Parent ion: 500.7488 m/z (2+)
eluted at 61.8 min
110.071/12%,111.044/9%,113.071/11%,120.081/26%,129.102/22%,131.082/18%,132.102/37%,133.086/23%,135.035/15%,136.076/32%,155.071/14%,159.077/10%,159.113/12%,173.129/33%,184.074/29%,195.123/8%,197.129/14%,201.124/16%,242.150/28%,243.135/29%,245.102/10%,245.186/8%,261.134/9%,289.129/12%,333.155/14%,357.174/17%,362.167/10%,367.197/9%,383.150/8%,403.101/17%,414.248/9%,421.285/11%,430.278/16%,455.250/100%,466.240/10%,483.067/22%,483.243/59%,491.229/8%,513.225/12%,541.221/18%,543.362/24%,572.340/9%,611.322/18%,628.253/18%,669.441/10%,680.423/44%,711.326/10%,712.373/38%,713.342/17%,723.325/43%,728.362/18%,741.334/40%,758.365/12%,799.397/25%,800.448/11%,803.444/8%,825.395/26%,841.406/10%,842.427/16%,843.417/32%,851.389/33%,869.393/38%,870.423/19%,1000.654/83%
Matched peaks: 110.07 (Imm-H); 131.08 (a2); 132.10 (y1); 159.08 (b2); 242.15 (y2-H2O); 243.14 (y2-NH3); 362.17 (b7-H2O(2+)); 383.15 (int(NMH)); 466.24 (int(HSLQ)); 513.23 (a5); 541.22 (b5); 628.25 (b6); 713.34 (a7); 723.33 (b7-H2O); 741.33 (b7); 825.40 (y7-NH3); 842.43 (y7); 851.39 (b8-H2O); 869.39 (b8)
Top candidate: GTNMHSLQL
Assignment confidence: 99%
PTMs: none
Chemical formula: C41H69N13O14S
Mass error: +2.3 ppm
Matched intensity: 31%
Backbone bonds with an ion: 5 of 8
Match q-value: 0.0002
Taxon: Homo sapiens
Precursor neutral mass: 999.483 Da
Stretches of unproven order: G1-T2, N3-H5

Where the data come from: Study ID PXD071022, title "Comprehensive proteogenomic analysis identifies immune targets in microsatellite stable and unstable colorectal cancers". Material from Homo sapiens was analysed. Recorded for this sample: material: primary tumor tissue (colon); clinical group: gastrointestinal stromal tumor; extract: HLA class I peptides (W6/32 immunoprecipitation). Prep note: protease digestion skipped. Data were collected on Orbitrap Ascend.